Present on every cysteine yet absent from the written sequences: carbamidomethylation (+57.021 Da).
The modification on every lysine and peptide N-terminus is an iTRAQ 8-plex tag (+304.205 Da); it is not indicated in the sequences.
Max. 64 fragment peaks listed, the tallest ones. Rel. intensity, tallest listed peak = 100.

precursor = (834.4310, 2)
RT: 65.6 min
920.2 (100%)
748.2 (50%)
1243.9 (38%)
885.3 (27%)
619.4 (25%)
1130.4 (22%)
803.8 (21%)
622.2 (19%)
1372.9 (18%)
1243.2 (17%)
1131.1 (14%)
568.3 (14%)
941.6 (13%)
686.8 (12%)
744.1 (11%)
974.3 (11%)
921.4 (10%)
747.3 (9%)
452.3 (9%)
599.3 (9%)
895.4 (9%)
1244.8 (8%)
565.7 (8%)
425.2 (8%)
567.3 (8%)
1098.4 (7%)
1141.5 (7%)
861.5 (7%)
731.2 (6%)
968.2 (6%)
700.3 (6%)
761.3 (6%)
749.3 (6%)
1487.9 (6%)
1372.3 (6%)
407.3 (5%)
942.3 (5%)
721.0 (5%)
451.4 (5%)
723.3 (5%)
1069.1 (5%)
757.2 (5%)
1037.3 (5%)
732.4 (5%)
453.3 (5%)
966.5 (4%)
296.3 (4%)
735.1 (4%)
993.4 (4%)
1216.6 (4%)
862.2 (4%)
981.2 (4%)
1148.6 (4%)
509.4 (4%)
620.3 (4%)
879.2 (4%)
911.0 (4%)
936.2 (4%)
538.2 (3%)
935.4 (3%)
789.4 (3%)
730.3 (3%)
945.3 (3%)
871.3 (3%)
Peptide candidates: {"FFTGYPLIENY": "99%"}
Modifications: only the fixed ones
Formula: C75[13C]7H114N15[15N]O21
Calculated mass: 1666.8550 Da
Error: -4.5 ppm
Matched intensity: 43%
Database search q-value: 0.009
From protein: UDP-GalNAc:beta-1,3-N-acetylgalactosaminyltransferase 1 (B3galnt1, Q6AY39)
Neutral mass: 1666.847 Da
Order taken from the database: P6-L7, N10-Y11
Fragment matches: 920.2 [b5+]; 748.2 [y6+]; 1243.9 [b8+]; 1130.4 [b7+]; 1372.9 [b9+]; 452.3 [b1+]; 599.3 [b2+]; 1244.8 [b8+ M+1]; 425.2 [y3+]; 700.3 [b3+]; 749.3 [y6+ M+1]; 757.2 [b4+]; 1216.6 [y10+]; 538.2 [y4+]; 730.3 [y6-H2O+]

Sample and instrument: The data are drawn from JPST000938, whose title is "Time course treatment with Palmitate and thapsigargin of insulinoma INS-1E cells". The sample was sourced from Rattus rattus. The sample: material: INS-1E insulinoma cells; strain: INS-1E. The sample was digested using trypsin. Setup: LTQ Orbitrap Velos, CID. Fragment masses are of low resolution, good to about 0.5 m/z.